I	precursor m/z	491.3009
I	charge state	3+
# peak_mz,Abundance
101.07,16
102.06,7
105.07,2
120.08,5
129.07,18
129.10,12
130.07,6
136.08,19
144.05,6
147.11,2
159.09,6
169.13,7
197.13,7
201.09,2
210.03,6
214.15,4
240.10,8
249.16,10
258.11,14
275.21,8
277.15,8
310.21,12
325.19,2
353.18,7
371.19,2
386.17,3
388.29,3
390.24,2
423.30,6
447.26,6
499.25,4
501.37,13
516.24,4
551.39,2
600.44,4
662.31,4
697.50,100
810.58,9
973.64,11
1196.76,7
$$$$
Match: GAEQIYIPVLIKK (confidence 0.99)
Modified residues: none
Theoretical neutral mass: 1470.8810 Da
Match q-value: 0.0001
Protein match: Tryptophanase (tnaA, Q8XB34)
Residues: 104-116
Precursor neutral mass: 1470.881 Da
Order not shown by the fragments: G1-A2
Peak identities:
697.50  y6
136.08  immonium Y
129.07  b2
101.07  a2
258.11  b3
501.37  y4
310.21  int IPV
129.10  y1-H2O
973.64  y8
249.16  int IY-CO
810.58  y7
277.15  int IY
240.10  b3-H2O
275.21  y2
197.13  int PV
102.06  immonium E
353.18  int EQI-H2O
169.13  int PV-CO
423.30  int IPVL
499.25  b5
600.44  y5
662.31  b6
388.29  y3
386.17  b4
201.09  int AE
371.19  int EQI
551.39  int PVLIK
390.24  int IYI
147.11  y1

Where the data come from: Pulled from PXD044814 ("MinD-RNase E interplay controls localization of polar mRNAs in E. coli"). The sample comes from Escherichia coli. The sample: strain: chi1488 (minicell-producing); material: minicells (cell poles); extract: anti-GFP pull-down of MS2-GFP-bound RNA, on-bead tryptic digest. Protease: trypsin. Mass spectrometer used: Q Exactive Plus. The software merged each recognised isotope cluster into one peak at charge 1.